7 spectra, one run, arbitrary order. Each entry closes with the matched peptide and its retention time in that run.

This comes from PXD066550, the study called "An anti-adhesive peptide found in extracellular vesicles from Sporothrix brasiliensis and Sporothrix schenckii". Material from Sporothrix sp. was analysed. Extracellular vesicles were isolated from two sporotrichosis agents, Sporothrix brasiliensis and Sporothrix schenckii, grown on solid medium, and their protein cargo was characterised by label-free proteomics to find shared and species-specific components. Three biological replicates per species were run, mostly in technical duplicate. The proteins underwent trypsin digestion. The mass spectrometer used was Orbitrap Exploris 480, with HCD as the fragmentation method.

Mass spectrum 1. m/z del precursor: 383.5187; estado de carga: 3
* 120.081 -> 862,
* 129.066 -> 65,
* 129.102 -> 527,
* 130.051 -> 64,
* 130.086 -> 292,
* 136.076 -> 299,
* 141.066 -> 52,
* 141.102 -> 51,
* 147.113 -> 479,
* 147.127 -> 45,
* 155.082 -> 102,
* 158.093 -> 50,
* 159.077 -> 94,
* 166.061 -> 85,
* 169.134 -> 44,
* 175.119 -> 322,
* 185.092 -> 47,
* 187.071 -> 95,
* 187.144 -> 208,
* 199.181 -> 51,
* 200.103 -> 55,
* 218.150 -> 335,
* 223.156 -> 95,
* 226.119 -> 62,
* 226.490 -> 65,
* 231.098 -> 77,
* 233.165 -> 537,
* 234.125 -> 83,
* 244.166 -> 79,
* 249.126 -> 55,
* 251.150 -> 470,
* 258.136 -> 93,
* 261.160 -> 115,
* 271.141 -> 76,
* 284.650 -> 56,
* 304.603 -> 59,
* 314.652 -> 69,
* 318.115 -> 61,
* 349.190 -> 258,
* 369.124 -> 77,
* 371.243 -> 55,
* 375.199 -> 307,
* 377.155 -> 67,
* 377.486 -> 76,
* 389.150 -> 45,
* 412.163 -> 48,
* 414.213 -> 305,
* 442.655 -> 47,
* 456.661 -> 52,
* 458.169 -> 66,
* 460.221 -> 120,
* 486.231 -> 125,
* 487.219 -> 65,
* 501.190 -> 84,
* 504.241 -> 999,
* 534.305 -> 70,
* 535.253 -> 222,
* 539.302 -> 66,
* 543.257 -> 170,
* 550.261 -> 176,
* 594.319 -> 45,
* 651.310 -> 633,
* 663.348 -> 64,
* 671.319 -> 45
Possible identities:
* LHYEAGEMAK - 0.99
Labelled peaks: 129.102 [y(1)-H2O] | 147.113 [y(1)] | 251.150 [b(2)] | 218.150 [y(2)] | 414.213 [b(3)] | 136.076 [Y immonium] | 130.086 [y(1)-NH3] | 349.190 [y(3)] | 535.253 [y(5)] | 543.257 [b(4)] | 460.221 [y(4)-H2O] | 223.156 [a(2)] | 318.115 [int GEM] | 671.319 [b(6)] | 389.150 [int AGEM]
Eluted at 26.8 min

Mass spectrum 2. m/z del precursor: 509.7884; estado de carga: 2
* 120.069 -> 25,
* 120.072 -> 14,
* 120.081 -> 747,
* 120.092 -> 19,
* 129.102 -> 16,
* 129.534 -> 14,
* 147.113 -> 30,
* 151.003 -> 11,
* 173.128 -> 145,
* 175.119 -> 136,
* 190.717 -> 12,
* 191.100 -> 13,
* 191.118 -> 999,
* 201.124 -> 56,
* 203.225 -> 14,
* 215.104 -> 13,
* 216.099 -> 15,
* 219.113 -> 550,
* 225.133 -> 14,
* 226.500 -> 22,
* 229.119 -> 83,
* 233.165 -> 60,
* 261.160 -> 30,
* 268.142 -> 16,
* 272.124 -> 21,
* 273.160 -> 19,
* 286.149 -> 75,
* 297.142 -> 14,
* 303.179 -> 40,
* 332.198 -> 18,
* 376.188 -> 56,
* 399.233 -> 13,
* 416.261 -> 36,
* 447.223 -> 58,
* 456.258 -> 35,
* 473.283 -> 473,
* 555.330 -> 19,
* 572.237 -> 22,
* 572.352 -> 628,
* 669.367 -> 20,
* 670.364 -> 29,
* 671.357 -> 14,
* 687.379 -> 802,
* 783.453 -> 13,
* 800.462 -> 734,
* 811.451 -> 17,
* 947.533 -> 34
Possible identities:
* AFLDVGLQR - 0.99
Labelled peaks: 191.118 [a(2)] | 687.379 [y(6)] | 120.081 [F immonium] | 800.462 [y(7)] | 572.352 [y(5)] | 219.113 [b(2)] | 473.283 [y(4)] | 175.119 [y(1)] | 229.119 [int LD] | 286.149 [y(2)-NH3] | 233.165 [int FL-CO] | 447.223 [b(4)] | 376.188 [int FLD] | 201.124 [int LD-CO] | 303.179 [y(2)] | 416.261 [y(3)] | 456.258 [y(4)-NH3] | 947.533 [y(8)] | 261.160 [int FL] | 272.124 [int DVG] | 669.367 [y(6)-H2O] | 555.330 [y(5)-NH3] | 332.198 [b(3)] | 215.104 [int DV] | 399.233 [y(3)-NH3]
Eluted at 65.2 min

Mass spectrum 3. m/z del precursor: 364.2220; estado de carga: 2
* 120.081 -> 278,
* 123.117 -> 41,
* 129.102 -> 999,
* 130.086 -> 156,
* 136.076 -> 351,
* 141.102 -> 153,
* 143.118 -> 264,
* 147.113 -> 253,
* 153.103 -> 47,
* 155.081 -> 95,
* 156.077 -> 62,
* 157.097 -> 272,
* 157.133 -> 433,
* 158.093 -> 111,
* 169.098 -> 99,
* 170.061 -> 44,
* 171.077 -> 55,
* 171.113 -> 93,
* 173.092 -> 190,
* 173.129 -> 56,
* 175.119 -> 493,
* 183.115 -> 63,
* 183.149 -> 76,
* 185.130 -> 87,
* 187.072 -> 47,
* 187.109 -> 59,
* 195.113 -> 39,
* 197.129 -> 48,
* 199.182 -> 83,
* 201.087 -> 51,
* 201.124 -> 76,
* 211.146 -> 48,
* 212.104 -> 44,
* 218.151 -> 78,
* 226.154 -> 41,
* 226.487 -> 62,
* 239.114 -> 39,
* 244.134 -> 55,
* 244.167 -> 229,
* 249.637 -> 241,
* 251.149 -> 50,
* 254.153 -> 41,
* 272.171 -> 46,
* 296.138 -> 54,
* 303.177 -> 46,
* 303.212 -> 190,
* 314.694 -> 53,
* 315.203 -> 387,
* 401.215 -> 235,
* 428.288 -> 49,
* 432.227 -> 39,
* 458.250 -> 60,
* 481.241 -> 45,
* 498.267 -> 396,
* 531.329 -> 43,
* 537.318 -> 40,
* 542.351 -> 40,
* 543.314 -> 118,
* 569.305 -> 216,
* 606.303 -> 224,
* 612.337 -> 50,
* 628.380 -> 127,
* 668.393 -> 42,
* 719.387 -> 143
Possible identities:
* ALDIPAK - 0.95
Labelled peaks: 129.102 [y(1)-H2O] | 157.133 [a(2)] | 315.203 [y(3)] | 147.113 [y(1)] | 130.086 [y(1)-NH3] | 543.314 [y(5)] | 185.130 [b(2)] | 218.151 [y(2)] | 201.124 [y(2)-NH3] | 428.288 [y(4)]
Eluted at 32.0 min

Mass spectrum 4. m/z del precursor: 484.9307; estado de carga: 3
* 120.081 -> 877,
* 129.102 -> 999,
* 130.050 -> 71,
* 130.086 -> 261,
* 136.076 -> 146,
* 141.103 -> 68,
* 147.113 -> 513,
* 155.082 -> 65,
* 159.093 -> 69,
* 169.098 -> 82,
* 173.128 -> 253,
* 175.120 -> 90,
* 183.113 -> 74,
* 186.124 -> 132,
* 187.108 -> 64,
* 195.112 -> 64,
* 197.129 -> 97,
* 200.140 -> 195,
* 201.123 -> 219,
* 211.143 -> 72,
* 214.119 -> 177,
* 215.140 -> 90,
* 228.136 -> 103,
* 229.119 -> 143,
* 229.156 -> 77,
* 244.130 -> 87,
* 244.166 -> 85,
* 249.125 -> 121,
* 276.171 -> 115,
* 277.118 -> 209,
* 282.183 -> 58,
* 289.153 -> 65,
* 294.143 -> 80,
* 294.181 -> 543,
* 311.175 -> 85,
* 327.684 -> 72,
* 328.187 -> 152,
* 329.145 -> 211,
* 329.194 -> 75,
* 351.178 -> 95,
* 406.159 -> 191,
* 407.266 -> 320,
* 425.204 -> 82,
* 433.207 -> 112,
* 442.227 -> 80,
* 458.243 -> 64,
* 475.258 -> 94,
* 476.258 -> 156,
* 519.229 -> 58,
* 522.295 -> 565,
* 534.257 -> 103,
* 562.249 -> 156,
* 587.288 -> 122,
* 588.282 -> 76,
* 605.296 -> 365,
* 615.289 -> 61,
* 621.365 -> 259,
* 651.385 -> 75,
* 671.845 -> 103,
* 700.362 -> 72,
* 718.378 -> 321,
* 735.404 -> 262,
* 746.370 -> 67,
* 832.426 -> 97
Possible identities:
* AKFEELNVDLFK - 0.99
Labelled peaks: 129.102 [y(1)-H2O] | 120.081 [F immonium] | 522.295 [y(4)] | 294.181 [y(2)] | 147.113 [y(1)] | 605.296 [b(5)] | 718.378 [b(6)] | 407.266 [y(3)] | 735.404 [y(6)] | 130.086 [y(1)-NH3] | 621.365 [y(5)] | 201.123 [int DL-CO] | 329.145 [int NVD] | 277.118 [int FE] | 200.140 [b(2)] | 406.159 [int FEE] | 214.119 [int NV] | 476.258 [b(4)] | 328.187 [int VDL] | 229.119 [int DL] | 186.124 [int NV-CO] | 587.288 [b(5)-H2O] | 249.125 [int FE-CO] | 276.171 [y(2)-H2O] | 534.257 [int KFEE] | 228.136 [int LN] | 832.426 [b(7)] | 351.178 [b(6)-NH3 2+] | 475.258 [int VDLF] | 294.143 [b(5)-H2O 2+] | 329.194 [b(3)-H2O] | 183.113 [b(2)-NH3] | 700.362 [b(6)-H2O] | 458.243 [b(4)-H2O]
Eluted at 81.0 min

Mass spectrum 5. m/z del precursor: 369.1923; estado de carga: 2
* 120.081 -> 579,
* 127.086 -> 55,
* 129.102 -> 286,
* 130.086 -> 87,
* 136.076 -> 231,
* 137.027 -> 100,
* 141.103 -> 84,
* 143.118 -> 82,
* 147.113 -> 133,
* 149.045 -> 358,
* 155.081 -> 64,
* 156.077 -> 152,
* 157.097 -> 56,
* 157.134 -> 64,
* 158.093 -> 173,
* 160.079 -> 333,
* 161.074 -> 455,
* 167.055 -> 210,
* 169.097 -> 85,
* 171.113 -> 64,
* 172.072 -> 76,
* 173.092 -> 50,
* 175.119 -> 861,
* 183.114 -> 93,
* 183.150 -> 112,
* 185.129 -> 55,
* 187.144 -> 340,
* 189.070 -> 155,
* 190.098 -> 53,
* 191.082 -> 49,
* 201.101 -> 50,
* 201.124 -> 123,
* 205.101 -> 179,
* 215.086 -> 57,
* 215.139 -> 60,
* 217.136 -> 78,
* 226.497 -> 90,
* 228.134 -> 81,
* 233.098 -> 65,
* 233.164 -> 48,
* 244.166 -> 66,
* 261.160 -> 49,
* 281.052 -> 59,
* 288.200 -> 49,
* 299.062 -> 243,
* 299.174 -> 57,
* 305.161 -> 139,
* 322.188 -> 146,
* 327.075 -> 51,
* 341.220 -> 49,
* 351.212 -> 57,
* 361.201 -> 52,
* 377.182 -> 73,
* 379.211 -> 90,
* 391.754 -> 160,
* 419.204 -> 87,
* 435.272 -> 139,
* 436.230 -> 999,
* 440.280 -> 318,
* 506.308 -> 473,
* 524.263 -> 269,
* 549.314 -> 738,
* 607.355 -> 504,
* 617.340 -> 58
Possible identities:
* GMIGGFR - 0.95
Labelled peaks: 436.230 [y(4)] | 175.119 [y(1)] | 549.314 [y(5)] | 120.081 [F immonium] | 161.074 [a(2)] | 158.093 [y(1)-NH3] | 189.070 [b(2)] | 322.188 [y(2)] | 305.161 [y(2)-NH3] | 379.211 [y(3)] | 419.204 [y(4)-NH3] | 228.134 [int IGG] | 361.201 [y(3)-H2O]
Eluted at 42.2 min

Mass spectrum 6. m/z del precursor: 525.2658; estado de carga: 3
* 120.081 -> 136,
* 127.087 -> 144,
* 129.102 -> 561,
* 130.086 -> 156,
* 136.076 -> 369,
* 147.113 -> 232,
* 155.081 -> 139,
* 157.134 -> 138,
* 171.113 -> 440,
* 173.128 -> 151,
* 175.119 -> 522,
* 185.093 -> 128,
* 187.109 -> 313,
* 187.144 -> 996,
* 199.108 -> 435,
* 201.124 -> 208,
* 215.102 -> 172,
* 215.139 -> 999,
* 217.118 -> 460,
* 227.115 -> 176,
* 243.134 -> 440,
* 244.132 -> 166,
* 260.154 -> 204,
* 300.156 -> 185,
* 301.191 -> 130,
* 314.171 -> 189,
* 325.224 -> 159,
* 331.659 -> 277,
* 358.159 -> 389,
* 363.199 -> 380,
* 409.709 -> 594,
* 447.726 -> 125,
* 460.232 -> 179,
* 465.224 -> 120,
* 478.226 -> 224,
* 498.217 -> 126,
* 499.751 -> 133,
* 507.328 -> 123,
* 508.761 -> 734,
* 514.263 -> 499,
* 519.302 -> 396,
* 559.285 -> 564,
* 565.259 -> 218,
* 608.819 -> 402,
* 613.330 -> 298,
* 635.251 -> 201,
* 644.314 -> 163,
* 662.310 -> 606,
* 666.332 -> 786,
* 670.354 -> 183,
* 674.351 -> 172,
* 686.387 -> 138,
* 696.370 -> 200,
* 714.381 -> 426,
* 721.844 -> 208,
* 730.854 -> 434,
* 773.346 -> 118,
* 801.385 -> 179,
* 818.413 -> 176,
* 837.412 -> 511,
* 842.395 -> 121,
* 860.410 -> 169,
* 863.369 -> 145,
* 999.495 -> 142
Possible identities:
* IEDVTPTPSDSTRR - 0.99
Labelled peaks: 215.139 [a(2)] | 666.332 [y(12) 2+] | 508.761 [y(9) 2+] | 409.709 [y(7) 2+] | 559.285 [y(10) 2+] | 175.119 [y(1)] | 243.134 [b(2)] | 730.854 [y(13) 2+] | 608.819 [y(11) 2+] | 519.302 [y(4)] | 358.159 [b(3)] | 721.844 [y(13)-H2O 2+] | 260.154 [y(4) 2+] | 300.156 [int TPT] | 801.385 [y(7)-NH3] | 460.232 [y(8) 2+] | 818.413 [y(7)] | 999.495 [y(9)-NH3] | 499.751 [y(9)-H2O 2+] | 498.217 [int PTPSD]
Eluted at 27.6 min

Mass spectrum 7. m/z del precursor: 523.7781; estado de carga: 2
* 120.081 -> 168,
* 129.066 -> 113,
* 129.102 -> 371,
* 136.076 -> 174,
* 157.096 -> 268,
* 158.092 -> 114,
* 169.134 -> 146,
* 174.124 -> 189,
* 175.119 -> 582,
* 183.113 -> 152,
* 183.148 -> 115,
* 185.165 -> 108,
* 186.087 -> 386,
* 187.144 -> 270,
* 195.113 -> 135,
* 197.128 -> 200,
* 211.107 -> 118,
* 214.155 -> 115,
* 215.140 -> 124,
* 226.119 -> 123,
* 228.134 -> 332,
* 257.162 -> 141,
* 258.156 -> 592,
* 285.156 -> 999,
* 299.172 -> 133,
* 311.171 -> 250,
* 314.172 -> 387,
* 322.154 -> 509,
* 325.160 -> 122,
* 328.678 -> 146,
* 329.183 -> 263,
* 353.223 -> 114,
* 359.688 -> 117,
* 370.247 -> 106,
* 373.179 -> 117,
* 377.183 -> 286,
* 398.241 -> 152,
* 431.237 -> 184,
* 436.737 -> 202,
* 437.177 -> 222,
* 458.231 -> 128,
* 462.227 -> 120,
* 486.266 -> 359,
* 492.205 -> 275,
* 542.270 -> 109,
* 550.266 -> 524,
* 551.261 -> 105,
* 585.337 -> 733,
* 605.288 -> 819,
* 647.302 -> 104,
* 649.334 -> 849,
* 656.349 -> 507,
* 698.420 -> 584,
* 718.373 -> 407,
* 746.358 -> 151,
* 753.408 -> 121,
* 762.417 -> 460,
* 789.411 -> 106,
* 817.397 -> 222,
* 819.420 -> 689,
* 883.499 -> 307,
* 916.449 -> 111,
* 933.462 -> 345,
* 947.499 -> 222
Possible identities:
* INTILDSDR - 0.99
Labelled peaks: 605.288 [y(5)] | 819.420 [y(7)] | 175.119 [y(1)] | 718.373 [y(6)] | 933.462 [y(8)] | 228.134 [b(2)] | 492.205 [y(4)] | 329.183 [b(3)] | 311.171 [b(3)-H2O] | 458.231 [y(8)-H2O 2+] | 211.107 [b(2)-NH3] | 359.688 [y(6) 2+] | 158.092 [y(1)-NH3]
Eluted at 40.5 min